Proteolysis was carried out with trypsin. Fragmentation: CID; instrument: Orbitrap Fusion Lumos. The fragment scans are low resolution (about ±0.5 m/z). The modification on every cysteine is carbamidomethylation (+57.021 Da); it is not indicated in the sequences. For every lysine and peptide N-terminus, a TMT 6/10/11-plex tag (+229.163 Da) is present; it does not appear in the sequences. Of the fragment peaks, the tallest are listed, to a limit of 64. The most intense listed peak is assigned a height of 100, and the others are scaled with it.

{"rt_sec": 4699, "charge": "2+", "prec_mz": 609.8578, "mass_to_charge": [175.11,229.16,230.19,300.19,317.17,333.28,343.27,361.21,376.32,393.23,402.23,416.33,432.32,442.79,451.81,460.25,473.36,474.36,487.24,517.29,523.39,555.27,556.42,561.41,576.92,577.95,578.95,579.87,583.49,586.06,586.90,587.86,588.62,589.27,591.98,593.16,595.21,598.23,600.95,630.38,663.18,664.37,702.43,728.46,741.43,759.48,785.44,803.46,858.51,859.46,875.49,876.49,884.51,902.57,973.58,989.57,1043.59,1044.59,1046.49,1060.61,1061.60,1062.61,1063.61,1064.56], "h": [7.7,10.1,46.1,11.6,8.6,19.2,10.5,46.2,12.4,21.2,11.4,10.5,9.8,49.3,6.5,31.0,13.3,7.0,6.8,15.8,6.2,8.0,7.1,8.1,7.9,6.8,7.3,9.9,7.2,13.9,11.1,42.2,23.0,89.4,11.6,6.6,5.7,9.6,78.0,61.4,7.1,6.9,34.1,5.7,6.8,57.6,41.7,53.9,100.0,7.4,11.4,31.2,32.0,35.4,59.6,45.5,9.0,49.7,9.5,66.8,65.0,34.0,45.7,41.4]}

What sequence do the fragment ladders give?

Since the precursor at m/z 609.8578 has charge 2+, its neutral mass is 1217.701 Da.

Start at 19.018 (water plus a proton) and follow the y series from the C-terminus:
y1 175.11: +156.09 = R
y3 317.17: +142.06 = tentatively A + A
y4 416.33: +99.16 = V
y5 517.29: +100.96 = T
y6 630.38: +113.09 = L/I
y7 759.48: +129.10 = E
y8 858.51: +99.03 = V
The gap from the last y ion to the whole peptide (MH+) is 360.20, which corresponds to M with the terminal +229.16

Beginning at a proton (1.007), read the b ions from the N-terminus:
b1 361.21: +360.20 = M with the terminal +229.16
b2 460.25: +99.04 = V
b3 589.27: +129.02 = E
b4 702.43: +113.16 = L/I
b5 803.46: +101.03 = T
b6 902.57: +99.11 = V
b7 973.58: +71.01 = A
b8 1044.59: +71.01 = A
How far from the last b ion to MH+ minus water? 156.11 = R

MVELTVAAR, calculated mass 1217.700 Da, is the peptide that was matched. The mass differences alone cannot distinguish L from I.

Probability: 0.99
Assigned peaks: 175.11 is y1, 229.16 is y2-17, 300.19 is y3-17, 317.17 is y3, 333.28 is a1, 361.21 is b1, 416.33 is y4, 432.32 is a2, 460.25 is b2, 517.29 is y5, 561.41 is a3, 589.27 is b3, 600.95 is prec-18(2+), 630.38 is y6, 702.43 is b4, 741.43 is y7-18, 759.48 is y7, 785.44 is b5-18, 803.46 is b5, 858.51 is y8, 859.46 is y8 iso1, 884.51 is b6-18, 902.57 is b6, 973.58 is b7, 1044.59 is b8